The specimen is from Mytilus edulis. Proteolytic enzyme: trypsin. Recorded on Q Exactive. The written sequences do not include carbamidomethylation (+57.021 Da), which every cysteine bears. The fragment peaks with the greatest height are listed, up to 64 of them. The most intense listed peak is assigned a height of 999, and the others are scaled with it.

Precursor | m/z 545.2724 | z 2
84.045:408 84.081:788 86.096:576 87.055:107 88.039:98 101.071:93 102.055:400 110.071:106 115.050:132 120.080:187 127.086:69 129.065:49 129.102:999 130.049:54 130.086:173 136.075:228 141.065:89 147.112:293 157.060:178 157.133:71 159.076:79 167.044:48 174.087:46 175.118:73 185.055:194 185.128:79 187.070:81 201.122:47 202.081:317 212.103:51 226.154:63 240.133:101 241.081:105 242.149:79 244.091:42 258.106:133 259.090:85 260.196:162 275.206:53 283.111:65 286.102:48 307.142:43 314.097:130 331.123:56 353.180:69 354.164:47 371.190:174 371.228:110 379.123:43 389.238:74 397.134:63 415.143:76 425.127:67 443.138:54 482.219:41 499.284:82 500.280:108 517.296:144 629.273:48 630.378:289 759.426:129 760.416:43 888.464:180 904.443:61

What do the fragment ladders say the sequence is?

Precursor (2+) at m/z 545.2724: neutral mass 1088.530 Da.

y-ion ladder, read starting at the C-terminus, from H2O plus a proton (19.018):
y1 147.112: +128.094 = K
y2 260.196: +113.084 = L/I
y3 389.238: +129.042 = E
y4 517.296: +128.058 = Q
y5 630.378: +113.082 = L/I
y6 759.426: +129.048 = E
y7 888.464: +129.038 = E
Step from the last y ion to MH+: 201.07 = maybe N + S; order not shown

b series, N-terminal residue first, counted from a proton (1.007):
b2 202.081: +201.074 = maybe N + S; order not shown
b3 331.123: +129.042 = E

So far the sequence reads <gap 201.074>EELQELK, with masses in place of the unread parts. L = Leu or Ile.

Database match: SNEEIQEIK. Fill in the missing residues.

Gap 201.074 -> SN (201.075)
Peptide mass: 1088.535 Da (calculated).

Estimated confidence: firm
Peaks accounted for:
84.045 → immonium E-H2O
84.081 → immonium K-NH3
86.096 → immonium L/I
87.055 → immonium N
101.071 → immonium Q
102.055 → immonium E
129.102 → y1-H2O
130.086 → y1-NH3
147.112 → y1
174.087 → a2
185.055 → b2-NH3
202.081 → b2
260.196 → y2
314.097 → b3-NH3
331.123 → b3
353.180 → internal EIQ-H2O
371.190 → internal EIQ
371.228 → y3-H2O
389.238 → y3
443.138 → b4-NH3
499.284 → y4-H2O
517.296 → y4
630.378 → y5
759.426 → y6
888.464 → y7